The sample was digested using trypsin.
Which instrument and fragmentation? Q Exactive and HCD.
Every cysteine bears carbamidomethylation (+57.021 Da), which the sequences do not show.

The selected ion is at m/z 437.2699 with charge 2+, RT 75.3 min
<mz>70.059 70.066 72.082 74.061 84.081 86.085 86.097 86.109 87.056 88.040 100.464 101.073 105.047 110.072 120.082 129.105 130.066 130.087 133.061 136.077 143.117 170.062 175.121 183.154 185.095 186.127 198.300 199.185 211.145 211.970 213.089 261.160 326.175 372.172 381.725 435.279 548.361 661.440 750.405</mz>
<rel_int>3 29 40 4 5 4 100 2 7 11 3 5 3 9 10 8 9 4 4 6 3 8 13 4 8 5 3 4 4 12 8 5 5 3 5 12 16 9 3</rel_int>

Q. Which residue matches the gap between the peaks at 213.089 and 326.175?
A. They sit 113.086 apart, and that matches leucine or isoleucine (L/I) (residue mass 113.084).

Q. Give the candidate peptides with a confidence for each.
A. [Gln->pyro-Glu]-QTIIFLR, 95%

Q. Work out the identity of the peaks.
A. 74.061 is imm(T), 86.097 is imm(L/I), 101.073 is imm(Q), 120.082 is imm(F), 175.121 is y1+, 185.095 is a2+, 213.089 is b2+, 326.175 is b3+, 435.279 is y3+, 548.361 is y4+, 661.440 is y5+

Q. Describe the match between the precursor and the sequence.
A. Compared with the calculated m/z (437.2633), the error amounts to +15.2 ppm.

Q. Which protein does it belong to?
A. G-protein coupled receptor 39 (GPR39, O43194), residues 280 to 286.